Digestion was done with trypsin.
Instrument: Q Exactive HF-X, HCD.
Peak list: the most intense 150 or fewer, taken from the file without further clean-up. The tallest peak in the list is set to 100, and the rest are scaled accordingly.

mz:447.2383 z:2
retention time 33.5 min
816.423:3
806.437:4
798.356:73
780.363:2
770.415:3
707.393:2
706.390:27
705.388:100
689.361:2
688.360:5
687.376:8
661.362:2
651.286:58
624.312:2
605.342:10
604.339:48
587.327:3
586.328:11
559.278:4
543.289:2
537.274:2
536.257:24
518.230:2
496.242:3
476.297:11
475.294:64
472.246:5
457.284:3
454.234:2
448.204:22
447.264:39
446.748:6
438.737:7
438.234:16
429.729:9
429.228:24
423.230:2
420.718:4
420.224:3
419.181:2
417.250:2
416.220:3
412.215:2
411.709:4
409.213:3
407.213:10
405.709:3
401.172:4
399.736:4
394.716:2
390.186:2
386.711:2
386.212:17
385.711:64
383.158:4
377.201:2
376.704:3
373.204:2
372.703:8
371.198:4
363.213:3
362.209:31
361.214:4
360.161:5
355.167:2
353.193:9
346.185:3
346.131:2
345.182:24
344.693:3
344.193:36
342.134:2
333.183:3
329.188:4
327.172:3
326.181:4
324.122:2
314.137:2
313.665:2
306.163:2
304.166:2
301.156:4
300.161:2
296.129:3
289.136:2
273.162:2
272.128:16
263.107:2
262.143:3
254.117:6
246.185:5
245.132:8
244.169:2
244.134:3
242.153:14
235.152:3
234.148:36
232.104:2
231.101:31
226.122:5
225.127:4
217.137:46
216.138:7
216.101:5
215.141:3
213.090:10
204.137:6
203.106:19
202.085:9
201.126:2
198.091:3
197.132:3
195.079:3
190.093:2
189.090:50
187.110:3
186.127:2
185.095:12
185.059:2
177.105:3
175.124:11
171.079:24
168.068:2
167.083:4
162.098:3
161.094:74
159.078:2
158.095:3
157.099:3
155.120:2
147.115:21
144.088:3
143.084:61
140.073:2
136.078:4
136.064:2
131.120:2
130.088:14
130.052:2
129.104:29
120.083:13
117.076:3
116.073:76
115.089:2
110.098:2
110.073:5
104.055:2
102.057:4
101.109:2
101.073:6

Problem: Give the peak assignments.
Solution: 101.073 [immonium Q] | 101.109 [immonium K] | 102.057 [immonium E] | 129.104 [y1-H2O] | 130.088 [y1-NH3] | 147.115 [y1] | 161.094 [a2] | 162.098 [a2 13C] | 171.079 [b2-H2O] | 185.095 [int. TT-H2O] | 189.090 [b2] | 190.093 [b2 13C] | 198.091 [int. QS-H2O] | 203.106 [int. TT] | 213.090 [int. TE-H2O] | 216.101 [int. QS] | 216.138 [y2-H2O] | 231.101 [int. TE] | 232.104 [int. TE 13C] | 234.148 [y2] | 235.152 [y2 13C] | 242.153 [int. IQ] | 262.143 [a3] | 272.128 [b3-H2O] | 329.188 [int. IQS] | 345.182 [y3-NH3] | 346.185 [y3-NH3 13C] | 362.209 [y3] | 363.213 [y3 13C] | 371.198 [int. EIQ] | 394.716 [y7-H2O^2+] | 401.172 [b4-H2O] | 419.181 [b4] | 438.234 [prec-H2O^2+] | 438.737 [prec-H2O^2+ 13C] | 457.284 [y4-H2O] | 472.246 [int. TEIQ] | 475.294 [y4] | 476.297 [y4 13C] | 586.328 [y5-H2O] | 587.327 [y5-H2O 13C] | 604.339 [y5] | 605.342 [y5 13C] | 687.376 [y6-H2O] | 688.360 [y6-NH3] | 689.361 [y6-NH3 13C] | 705.388 [y6] | 706.390 [y6 13C] | 707.393 [y6 13C2] | 806.437 [y7]

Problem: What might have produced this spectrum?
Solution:
1. STTEIQSK (confidence 0.99)

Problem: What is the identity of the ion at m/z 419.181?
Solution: Peak m/z 419.181 -> b4: the first 4 residues (STTE), charge 1+.

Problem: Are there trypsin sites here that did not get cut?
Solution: Zero missed sites.

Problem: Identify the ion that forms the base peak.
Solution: m/z 705.388 is assigned as y6, that is, the last 6 residues (TEIQSK), charge 1+.

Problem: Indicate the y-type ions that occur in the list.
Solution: y1, y2, y3, y4, y5, y6 and y7.